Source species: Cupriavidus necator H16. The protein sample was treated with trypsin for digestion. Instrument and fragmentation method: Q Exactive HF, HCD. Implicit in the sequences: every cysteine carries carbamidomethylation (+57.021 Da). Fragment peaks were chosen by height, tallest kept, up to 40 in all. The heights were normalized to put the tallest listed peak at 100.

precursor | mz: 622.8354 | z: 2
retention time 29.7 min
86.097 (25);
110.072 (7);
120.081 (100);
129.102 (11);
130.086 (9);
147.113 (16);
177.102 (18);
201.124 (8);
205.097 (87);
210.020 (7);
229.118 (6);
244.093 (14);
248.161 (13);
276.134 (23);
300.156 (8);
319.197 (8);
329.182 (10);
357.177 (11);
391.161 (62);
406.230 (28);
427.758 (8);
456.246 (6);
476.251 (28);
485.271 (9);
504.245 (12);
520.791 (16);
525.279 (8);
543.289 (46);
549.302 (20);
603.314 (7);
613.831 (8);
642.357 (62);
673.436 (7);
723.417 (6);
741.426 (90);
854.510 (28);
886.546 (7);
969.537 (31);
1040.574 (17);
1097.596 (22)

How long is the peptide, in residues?
Number of residues: 12.

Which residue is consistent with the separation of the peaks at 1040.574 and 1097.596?
Measured gap 57.022 versus residue mass 57.021: a match to glycine (G).

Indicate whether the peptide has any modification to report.
None.

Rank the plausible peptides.
FGADIVVHSATK
Conf.: near certain, 99%
Close rivals: none close

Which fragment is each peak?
{"147.113": "y1", "248.161": "y2", "319.197": "y3", "406.230": "y4", "543.289": "y5", "642.357": "y6", "741.426": "y7", "854.510": "y8", "427.758": "y8 2+", "969.537": "y9", "485.271": "y9 2+", "1040.574": "y10", "520.791": "y10 2+", "1097.596": "y11", "549.302": "y11 2+", "205.097": "b2", "276.134": "b3", "391.161": "b4", "504.245": "b5", "603.314": "b6", "129.102": "y1-H2O", "130.086": "y1-NH3", "525.279": "y5-H2O", "723.417": "y7-H2O", "177.102": "a2", "476.251": "a5", "613.831": "p-H2O 2+", "201.124": "internal DI-CO", "229.118": "internal DI", "244.093": "internal GAD", "300.156": "internal ADI", "357.177": "internal GADI", "86.097": "Imm-L/I", "110.072": "Imm-H", "120.081": "Imm-F"}

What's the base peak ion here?
The peak at m/z 120.081 is assigned to Imm-F, which represents the immonium ion of phenylalanine.

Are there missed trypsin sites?
Zero missed sites.

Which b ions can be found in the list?
b2, b3, b4, b5 and b6.